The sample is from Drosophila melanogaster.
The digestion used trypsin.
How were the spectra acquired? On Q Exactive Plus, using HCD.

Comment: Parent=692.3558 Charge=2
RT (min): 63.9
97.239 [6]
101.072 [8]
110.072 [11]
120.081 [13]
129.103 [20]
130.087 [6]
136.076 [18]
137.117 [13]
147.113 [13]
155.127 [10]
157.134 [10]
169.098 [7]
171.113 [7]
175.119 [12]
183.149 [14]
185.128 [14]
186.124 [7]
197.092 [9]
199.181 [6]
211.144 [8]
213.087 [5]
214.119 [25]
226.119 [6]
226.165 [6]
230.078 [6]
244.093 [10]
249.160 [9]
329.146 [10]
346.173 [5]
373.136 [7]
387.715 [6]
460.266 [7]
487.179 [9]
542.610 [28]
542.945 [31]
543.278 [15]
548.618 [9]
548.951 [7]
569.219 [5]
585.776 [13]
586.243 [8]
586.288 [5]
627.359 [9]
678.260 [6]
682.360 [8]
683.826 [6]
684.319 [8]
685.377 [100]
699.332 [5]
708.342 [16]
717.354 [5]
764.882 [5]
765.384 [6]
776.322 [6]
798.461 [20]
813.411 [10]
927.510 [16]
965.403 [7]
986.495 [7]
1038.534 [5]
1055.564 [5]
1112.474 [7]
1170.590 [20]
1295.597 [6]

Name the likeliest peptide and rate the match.
VNDQEIPQSFAK[+8.0142] - confident

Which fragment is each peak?
101.072: immonium Q, 120.081: immonium F, 137.117: y(1)-H2O, 155.127: y(1), 186.124: a(2), 197.092: b(2)-NH3, 214.119: b(2), 226.165: y(2), 329.146: b(3), 373.136: int DQE, 460.266: y(4), 487.179: int NDQE, 569.219: b(5)-NH3, 586.243: b(5), 685.377: y(6), 699.332: b(6), 798.461: y(7), 927.510: y(8), 1038.534: y(9)-NH3, 1055.564: y(9), 1170.590: y(10)

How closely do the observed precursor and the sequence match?
With a calculated m/z of 692.3533, the error comes to +3.5 ppm.

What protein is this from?
Rlb1 (Rlb1, Q27411), residues 195 to 206.

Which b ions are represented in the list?
b2, b3, b5 and b6.